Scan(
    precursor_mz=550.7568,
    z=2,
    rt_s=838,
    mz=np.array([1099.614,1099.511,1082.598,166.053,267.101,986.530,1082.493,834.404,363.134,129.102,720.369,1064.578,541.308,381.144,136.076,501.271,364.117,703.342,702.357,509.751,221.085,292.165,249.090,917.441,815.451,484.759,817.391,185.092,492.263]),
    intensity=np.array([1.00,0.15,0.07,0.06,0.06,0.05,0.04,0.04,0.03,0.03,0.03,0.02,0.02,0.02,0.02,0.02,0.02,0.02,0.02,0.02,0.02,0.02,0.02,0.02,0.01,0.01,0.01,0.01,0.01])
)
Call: YKNNTVNTM(ox), very high
Modified residues: oxidation on M9; Chemical formula: C45H73N13O17S; Calculated mass: 1099.4968 Da; Mass error: +2.0 ppm; Share of listed intensity explained: 20%; Bond coverage: 4 of 8; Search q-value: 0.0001; Neutral mass: 1099.499 Da; Stretches of unproven order: Y1-K2, N3-V6
Peak labels:
y1+: 166.053
y2+: 267.101
y3+: 381.144
b2+: 292.165
b6+: 720.369
b7+: 834.404
y2-H2O+: 249.090
y3-H2O+: 363.134
y3-NH3+: 364.117
b6-H2O+: 702.357
b6-NH3+: 703.342
b7-NH3+: 817.391
b8-H2O+: 917.441
imm Y: 136.076

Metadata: The sample was sourced from Homo sapiens. Sample conditions: material: primary tumor tissue (colon); clinical group: colorectal adenocarcinoma; extract: HLA class I peptides (W6/32 immunoprecipitation). No enzymatic digestion preceded the measurement of these peptides. Instrument: Orbitrap Ascend.